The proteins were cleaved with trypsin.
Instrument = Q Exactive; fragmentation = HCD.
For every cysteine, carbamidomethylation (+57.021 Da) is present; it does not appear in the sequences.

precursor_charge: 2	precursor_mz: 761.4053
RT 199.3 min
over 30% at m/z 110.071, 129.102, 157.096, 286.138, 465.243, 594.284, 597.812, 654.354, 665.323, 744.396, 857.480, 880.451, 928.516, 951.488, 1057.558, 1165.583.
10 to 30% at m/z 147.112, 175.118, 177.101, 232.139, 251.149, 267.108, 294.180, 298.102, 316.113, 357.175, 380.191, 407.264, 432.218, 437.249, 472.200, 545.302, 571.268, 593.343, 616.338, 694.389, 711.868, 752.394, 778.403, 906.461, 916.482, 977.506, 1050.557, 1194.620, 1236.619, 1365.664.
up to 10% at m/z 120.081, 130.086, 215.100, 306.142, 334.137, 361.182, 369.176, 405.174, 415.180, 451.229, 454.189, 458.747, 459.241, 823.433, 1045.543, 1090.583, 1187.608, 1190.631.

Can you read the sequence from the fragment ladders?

For precursor m/z 761.4053 and charge 2+: neutral mass 1520.796 Da.

Beginning at water plus a proton (19.018), read the y ions from the C-terminus:
y1 175.118: +156.100 = R
y2 232.139: +57.021 = G
y3 361.182: +129.043 = E
y4 432.218: +71.036 = A
y5 545.302: +113.084 = L/I
y6 616.338: +71.036 = A
y7 744.396: +128.058 = Q
y8 857.480: +113.084 = L/I
y9 928.516: +71.036 = A
y10 1057.558: +129.042 = E
y11 1194.620: +137.062 = H
What remains between the final y ion and the whole peptide (MH+)? 327.18 = a gap of unknown composition

Reading from the N-terminal end, the b series starts at a proton (1.007):
b2 215.100: +214.093 = a gap that could be D + V
b4 465.243: +250.143 = a gap that could be H + L/I
b5 594.284: +129.041 = E
b6 665.323: +71.039 = A
b7 778.403: +113.080 = L/I
b8 906.461: +128.058 = Q
b9 977.506: +71.045 = A
b10 1090.583: +113.077 = L/I

Across the two ladders, b 215.100 to the complement of y 1194.620: 113.09 = L/I

Partial sequence: [214.093 Da]LHEALQALAEGR. L is written for L/I.

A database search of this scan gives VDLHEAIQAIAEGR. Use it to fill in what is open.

Gap 214.093 -> VD (214.095)
The whole peptide comes to 1520.795 Da, against 1520.796 measured.

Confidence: confident
Fragment annotation:
175.118 y1
232.139 y2
361.182 y3
432.218 y4
545.302 y5
616.338 y6
744.396 y7
857.480 y8
928.516 y9
1057.558 y10
1194.620 y11
597.812 y11^2
654.354 y12^2
711.868 y13^2
215.100 b2
465.243 b4
594.284 b5
665.323 b6
778.403 b7
906.461 b8
977.506 b9
1090.583 b10
437.249 a4
752.394 prec-18^2
251.149 int. LH
267.108 int. HE
380.191 int. LHE
451.229 int. LHEA
110.071 imm H